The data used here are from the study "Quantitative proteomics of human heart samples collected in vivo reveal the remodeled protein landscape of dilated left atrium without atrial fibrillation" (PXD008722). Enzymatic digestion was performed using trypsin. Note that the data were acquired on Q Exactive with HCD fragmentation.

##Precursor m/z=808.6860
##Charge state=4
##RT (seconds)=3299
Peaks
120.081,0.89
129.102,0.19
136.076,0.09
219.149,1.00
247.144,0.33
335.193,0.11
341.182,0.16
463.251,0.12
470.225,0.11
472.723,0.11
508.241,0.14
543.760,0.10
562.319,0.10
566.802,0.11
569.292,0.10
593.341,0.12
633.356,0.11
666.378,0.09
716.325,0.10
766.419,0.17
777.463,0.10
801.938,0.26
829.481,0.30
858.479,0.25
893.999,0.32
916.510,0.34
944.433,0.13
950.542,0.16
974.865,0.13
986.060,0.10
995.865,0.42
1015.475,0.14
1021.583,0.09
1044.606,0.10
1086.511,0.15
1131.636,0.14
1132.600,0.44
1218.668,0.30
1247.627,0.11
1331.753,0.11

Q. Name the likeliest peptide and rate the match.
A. VFPDKEVM(+15.99)LDAALALAAEISSKSPVAVQSTK, 0.99

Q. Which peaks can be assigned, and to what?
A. 219.149 (a2); 120.081 (Imm-F); 995.865 (y29^3); 916.510 (y9); 247.144 (b2); 893.999 (y18^2); 829.481 (y8); 1218.668 (y12); 801.938 (y16^2); 858.479 (y17^2); 129.102 (y1-H2O); 766.419 (y15^2); 341.182 (int PDK); 950.542 (y19^2); 1131.636 (y11); 463.251 (y4); 633.356 (y6); 1331.753 (y13); 335.193 (y3); 470.225 (int PDKE); 716.325 (int PDKEVM(+15.99)); 1044.606 (y10); 562.319 (y5); 569.292 (int PDKEV); 986.060 (y20^2); 666.378 (y13^2); 1021.583 (y21^2)

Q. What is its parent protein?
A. Delta(3,5)-Delta(2,4)-dienoyl-CoA isomerase, mitochondrial (ECH1, Q13011), residues 246 to 276.